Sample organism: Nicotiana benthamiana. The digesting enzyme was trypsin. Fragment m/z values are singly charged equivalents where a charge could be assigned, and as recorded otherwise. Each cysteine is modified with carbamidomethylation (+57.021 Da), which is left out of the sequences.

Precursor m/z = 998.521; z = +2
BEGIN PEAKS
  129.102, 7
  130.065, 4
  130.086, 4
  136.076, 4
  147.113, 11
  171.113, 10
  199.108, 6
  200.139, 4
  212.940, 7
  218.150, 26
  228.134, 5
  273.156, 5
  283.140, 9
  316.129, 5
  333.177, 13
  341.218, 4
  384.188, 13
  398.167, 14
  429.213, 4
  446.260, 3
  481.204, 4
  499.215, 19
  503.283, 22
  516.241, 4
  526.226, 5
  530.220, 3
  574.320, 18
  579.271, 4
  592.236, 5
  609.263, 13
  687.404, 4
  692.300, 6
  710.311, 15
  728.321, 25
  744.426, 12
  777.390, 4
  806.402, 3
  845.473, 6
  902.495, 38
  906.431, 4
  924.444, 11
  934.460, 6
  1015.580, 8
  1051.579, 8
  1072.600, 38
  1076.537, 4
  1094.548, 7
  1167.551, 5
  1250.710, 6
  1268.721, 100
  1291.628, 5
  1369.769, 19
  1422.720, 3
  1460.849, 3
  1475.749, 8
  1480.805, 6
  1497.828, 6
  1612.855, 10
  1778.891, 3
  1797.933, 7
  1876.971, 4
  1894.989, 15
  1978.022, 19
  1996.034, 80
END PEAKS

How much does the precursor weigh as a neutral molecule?
1995.027 Da, the result of (m/z minus 1.00728) times 2.

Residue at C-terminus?
Lysine (K)

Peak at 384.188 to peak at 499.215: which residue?
The gap amounts to 115.027; the matching residue is aspartate (D) at residue mass 115.027.

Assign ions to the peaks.
147.113 y1, 218.150 y2, 333.177 y3, 446.260 y4, 503.283 y5, 574.320 y6, 687.404 y7, 744.426 y8, 845.473 y9, 902.495 y10, 1015.580 y11, 1072.600 y12, 1268.721 y14, 1369.769 y15, 1497.828 y16, 1612.855 y17, 1797.933 y19, 1894.989 y20, 199.108 b2, 384.188 b4, 499.215 b5, 728.321 b7, 924.444 b9, 1094.548 b11, 1422.720 b15, 1778.891 b19, 129.102 y1-H2O, 130.086 y1-NH3, 200.139 y2-H2O, 1250.710 y14-H2O, 1480.805 y16-NH3, 1876.971 y20-H2O, 481.204 b5-H2O, 609.263 b6-H2O, 710.311 b7-H2O, 906.431 b9-H2O, 1076.537 b11-H2O, 1291.628 b14-H2O, 1475.749 b16-H2O, 171.113 a2, 228.134 a3, 1996.034 precursor, 283.140 PGQ internal, 398.167 PGQD internal, 526.226 PGQDQ internal

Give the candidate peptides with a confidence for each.
TPGQDQTPVGLGTGLAGLDAK (very strong)

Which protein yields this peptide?
Clustered mitochondria protein homolog (LOC104215106, A0A1U7VMR5, Nicotiana sylvestris), residues 1388 to 1408; number of other genes with the same peptide: 1.

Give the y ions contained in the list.
y1, y2, y3, y4, y5, y6, y7, y8, y9, y10, y11, y12, y14, y15, y16, y17, y19 and y20.